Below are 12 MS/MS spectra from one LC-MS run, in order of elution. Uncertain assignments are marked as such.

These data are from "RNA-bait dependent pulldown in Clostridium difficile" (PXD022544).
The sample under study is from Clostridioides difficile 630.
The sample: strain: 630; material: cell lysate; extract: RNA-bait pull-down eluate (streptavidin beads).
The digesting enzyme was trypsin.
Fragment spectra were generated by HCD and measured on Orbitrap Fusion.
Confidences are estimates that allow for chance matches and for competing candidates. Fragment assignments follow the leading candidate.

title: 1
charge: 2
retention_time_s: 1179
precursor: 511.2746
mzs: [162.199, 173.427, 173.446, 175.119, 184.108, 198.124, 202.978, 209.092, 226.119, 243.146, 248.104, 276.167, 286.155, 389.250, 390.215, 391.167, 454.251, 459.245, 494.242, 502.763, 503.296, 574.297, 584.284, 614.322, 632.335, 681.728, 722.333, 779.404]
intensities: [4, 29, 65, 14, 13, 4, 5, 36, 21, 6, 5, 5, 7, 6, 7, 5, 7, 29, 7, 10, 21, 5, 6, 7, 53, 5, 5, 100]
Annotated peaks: y1 (175.12); y2 (276.17); y3 (389.25); y4 (503.30); y5 (632.34); y6 (779.40); y7^2+ (454.25); b2 (243.15); b3 (390.22); y5-H2O (614.32); b2-NH3 (226.12); parent-NH3^2+ (502.76)
Possible peptides:
- NKFENITR (prob. 99%)

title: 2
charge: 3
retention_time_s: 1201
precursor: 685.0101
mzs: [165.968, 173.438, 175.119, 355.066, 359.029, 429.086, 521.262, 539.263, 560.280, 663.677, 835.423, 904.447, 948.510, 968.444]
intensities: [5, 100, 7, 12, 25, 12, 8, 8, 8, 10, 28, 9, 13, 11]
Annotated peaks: y1 (175.12); y8 (835.42); y9 (948.51); b8 (968.44); b8-CH4SO (904.45); parent-CH4SO^3+ (663.68)
Possible peptides:
- TREYM[Oxidation]IASHLSAESGTKR (prob. 60%)

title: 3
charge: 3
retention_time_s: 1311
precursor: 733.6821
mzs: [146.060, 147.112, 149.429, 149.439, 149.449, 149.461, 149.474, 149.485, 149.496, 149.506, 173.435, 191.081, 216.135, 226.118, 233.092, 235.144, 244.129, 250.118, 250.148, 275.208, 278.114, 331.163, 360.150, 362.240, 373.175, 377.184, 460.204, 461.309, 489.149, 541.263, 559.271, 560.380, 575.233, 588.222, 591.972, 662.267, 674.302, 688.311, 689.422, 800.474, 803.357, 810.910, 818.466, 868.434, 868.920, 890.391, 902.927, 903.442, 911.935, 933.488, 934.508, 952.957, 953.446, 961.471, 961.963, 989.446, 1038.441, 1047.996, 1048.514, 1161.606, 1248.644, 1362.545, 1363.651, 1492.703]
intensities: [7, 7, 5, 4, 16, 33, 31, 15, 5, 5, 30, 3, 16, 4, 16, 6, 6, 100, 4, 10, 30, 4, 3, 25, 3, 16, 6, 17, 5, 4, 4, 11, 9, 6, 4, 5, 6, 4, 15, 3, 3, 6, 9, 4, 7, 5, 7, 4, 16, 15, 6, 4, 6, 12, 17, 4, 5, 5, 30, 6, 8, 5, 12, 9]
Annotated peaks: y1 (147.11); y2 (275.21); y3 (362.24); y4 (461.31); y5 (560.38); y6 (689.42); y7 (818.47); y8 (933.49); y9 (1048.51); y10 (1161.61); y11 (1248.64); y12 (1363.65); y13 (1492.70); y14^2+ (810.91); y16^2+ (911.94); y17^2+ (961.47); b2 (278.11); b3 (377.18); b9 (1038.44); y16-H2O^2+ (902.93); y17-NH3^2+ (952.96); b3-NH3 (360.15); a2 (250.12); SK internal (216.14); DK internal (244.13); SDK internal (331.16); DKE internal (373.18); SDKE internal (460.20); DDEE internal (489.15)
Possible peptides:
- NYVSDKEDSLDDEEVVSKK (prob. 99%)

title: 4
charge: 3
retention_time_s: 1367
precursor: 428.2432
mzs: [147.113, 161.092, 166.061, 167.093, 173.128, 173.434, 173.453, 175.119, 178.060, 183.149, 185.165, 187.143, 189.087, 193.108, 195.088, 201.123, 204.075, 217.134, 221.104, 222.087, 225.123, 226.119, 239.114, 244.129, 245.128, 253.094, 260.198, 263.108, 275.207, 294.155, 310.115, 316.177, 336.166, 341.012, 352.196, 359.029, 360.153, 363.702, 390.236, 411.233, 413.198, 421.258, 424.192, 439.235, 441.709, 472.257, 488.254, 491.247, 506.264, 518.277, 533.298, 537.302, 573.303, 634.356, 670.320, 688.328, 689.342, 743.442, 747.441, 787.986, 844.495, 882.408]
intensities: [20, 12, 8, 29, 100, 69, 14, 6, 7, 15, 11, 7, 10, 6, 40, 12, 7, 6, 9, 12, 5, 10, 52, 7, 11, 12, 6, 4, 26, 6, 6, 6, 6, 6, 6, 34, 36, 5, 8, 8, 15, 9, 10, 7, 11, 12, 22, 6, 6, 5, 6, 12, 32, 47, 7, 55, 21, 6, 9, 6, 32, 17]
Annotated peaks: y1 (147.11); y2 (275.21); y3 (390.24); y4 (537.30); y5 (634.36); y6 (747.44); y7 (844.50); b2 (201.12); b4 (439.24); b5-H2O (518.28); a2 (173.13); a4 (411.23); THP internal (336.17); LTH internal (352.20); PFD internal (360.15); PFDK internal (488.25)
Possible peptides:
- SLTHPLPFDKK (prob. 99%)

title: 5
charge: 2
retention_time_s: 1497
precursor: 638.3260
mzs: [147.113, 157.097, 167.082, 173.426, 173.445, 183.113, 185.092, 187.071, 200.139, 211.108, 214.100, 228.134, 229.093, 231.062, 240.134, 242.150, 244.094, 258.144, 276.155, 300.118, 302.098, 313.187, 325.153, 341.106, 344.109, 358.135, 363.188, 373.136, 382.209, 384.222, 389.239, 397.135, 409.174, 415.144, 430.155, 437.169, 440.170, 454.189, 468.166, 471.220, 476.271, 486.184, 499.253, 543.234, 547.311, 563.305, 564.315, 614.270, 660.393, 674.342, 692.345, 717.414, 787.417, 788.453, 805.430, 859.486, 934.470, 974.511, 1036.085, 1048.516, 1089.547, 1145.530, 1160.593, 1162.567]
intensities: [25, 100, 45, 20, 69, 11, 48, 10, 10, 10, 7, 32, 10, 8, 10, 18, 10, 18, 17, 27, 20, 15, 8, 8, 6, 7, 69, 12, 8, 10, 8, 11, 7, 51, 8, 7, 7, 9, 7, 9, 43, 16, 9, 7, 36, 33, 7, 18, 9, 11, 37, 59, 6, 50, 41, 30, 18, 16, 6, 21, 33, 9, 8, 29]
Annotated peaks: y1 (147.11); y2 (276.16); y3 (389.24); y4 (476.27); y5 (563.31); y6 (692.35); y7 (805.43); y8 (934.47); y9 (1048.52); y10 (1162.57); b2 (228.13); b4 (471.22); y2-H2O (258.14); y6-H2O (674.34); y7-H2O (787.42); y10-NH3 (1145.53); b2-NH3 (211.11); b3-NH3 (325.15); b4-NH3 (454.19); a2 (200.14); NNE internal (358.14)
Possible peptides:
- INNELESSLEK (prob. 99%)

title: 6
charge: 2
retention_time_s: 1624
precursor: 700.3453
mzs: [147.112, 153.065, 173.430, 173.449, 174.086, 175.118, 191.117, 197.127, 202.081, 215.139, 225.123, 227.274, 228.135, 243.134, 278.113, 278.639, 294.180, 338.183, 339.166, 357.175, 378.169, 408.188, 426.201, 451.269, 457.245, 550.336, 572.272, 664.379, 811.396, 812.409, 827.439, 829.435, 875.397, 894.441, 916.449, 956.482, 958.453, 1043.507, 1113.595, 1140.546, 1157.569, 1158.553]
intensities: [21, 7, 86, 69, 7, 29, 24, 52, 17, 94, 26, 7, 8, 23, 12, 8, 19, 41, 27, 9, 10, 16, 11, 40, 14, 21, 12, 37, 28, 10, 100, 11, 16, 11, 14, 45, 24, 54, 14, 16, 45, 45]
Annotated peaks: y1 (175.12); y2 (338.18); y3 (451.27); y4 (550.34); y5 (664.38); y6 (827.44); y7 (956.48); y8 (1043.51); y9 (1157.57); b2 (243.13); b3 (357.18); y9-NH3 (1140.55); b2-H2O (225.12); b3-H2O (339.17); b4-H2O (426.20); a2 (215.14); NS-CO internal (174.09); NS internal (202.08); LN internal (228.14); YN internal (278.11)
Possible peptides:
- ELNSEYNVIYR (prob. 99%)

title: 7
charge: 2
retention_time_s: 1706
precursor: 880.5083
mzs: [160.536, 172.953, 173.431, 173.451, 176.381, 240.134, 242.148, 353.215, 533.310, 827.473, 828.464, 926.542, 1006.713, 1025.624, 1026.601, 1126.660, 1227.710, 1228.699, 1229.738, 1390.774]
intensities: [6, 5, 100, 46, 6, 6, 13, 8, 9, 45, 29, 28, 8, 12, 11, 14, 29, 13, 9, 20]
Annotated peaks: y8 (827.47); y9 (926.54); y10 (1025.62); y11 (1126.66); y12 (1227.71); y13 (1390.77); b2 (242.15); b4 (533.31); b3-NH3 (353.22)
Possible peptides:
- LQKYTTVVPILGSGQR (prob. 90%)

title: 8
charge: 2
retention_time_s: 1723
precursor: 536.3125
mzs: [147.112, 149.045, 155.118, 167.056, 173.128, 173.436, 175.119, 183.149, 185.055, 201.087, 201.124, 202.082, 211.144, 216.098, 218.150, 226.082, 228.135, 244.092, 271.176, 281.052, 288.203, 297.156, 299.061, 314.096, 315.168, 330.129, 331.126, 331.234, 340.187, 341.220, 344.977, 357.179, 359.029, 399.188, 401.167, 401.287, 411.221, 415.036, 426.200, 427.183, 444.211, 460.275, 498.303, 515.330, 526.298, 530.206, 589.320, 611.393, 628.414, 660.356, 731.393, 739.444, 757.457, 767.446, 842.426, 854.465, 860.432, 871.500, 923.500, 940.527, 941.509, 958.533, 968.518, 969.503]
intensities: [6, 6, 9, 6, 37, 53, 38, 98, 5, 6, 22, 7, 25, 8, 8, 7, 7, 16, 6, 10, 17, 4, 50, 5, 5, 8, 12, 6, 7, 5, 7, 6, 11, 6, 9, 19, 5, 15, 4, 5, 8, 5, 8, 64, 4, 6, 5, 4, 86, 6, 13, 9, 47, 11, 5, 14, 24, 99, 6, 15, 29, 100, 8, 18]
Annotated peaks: y1 (175.12); y2 (288.20); y3 (401.29); y4 (515.33); y5 (628.41); y6 (757.46); y7 (871.50); y8 (958.53); b2 (201.12); b3 (315.17); b4 (444.21); y2-NH3 (271.18); y4-NH3 (498.30); y5-NH3 (611.39); y6-H2O (739.44); y7-NH3 (854.47); y8-H2O (940.53); y8-NH3 (941.51); b3-H2O (297.16); b4-H2O (426.20); b4-NH3 (427.18); a2 (173.13); SN internal (202.08); NE-CO internal (216.10); NE-H2O internal (226.08); LN internal (228.14); NE internal (244.09); SNE internal (331.13); LNL internal (341.22); NEL internal (357.18)
Possible peptides:
- LSNELNLIR (prob. 99%)

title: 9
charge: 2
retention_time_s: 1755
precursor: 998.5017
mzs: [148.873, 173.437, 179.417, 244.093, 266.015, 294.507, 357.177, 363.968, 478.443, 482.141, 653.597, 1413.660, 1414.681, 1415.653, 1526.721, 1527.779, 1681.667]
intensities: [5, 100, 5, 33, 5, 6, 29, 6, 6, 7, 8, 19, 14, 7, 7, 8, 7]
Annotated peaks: y12 (1413.66); y13 (1526.72); b2 (244.09); b3 (357.18)
Possible peptides:
- ENIIIGPIYDEEDGYKK (prob. 90%)

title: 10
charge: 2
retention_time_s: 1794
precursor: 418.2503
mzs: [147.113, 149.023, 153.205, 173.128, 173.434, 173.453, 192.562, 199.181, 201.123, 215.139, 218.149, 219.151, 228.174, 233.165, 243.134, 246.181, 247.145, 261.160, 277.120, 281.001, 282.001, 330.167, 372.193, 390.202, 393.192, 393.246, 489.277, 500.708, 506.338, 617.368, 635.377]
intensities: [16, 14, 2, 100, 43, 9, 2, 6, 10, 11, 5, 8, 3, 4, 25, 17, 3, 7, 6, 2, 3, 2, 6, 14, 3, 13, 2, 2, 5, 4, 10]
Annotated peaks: y1 (147.11); y2 (246.18); y3 (393.25); y4 (506.34); y5 (635.38); b2 (201.12); b3 (330.17); y5-H2O (617.37); a2 (173.13); LE-CO internal (215.14); FV-CO internal (219.15); IF-CO internal (233.17); LE internal (243.13); FV internal (247.15); IF internal (261.16); EIF-H2O internal (372.19); EIF internal (390.20)
Possible peptides:
- SLEIFVK (prob. 98%)

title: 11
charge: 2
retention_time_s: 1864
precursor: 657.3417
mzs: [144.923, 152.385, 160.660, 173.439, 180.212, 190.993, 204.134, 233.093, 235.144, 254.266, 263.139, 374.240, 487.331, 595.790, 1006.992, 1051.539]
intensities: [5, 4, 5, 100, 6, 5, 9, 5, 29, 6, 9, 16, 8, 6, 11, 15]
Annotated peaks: y2 (204.13); y4 (374.24); y10 (1051.54); b2 (263.14); a2 (235.14)
Possible peptides:
- VYSTDNFLGLGK (prob. 90%)

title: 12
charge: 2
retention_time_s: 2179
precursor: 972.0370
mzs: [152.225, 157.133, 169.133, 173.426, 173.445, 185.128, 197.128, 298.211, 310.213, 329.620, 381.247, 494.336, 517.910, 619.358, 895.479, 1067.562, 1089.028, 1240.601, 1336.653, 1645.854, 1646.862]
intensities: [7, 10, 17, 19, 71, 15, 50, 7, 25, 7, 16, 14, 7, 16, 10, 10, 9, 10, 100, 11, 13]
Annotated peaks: y5 (619.36); y7 (895.48); y11 (1336.65); y14 (1645.85); b2 (185.13); b3 (298.21); b5 (494.34); a2 (157.13); PV-CO internal (169.13); PV internal (197.13); LPV internal (310.21); y14 isotope (1646.86)
Possible peptides:
- ALLPVIPSQEEFPYAIR (prob. 90%)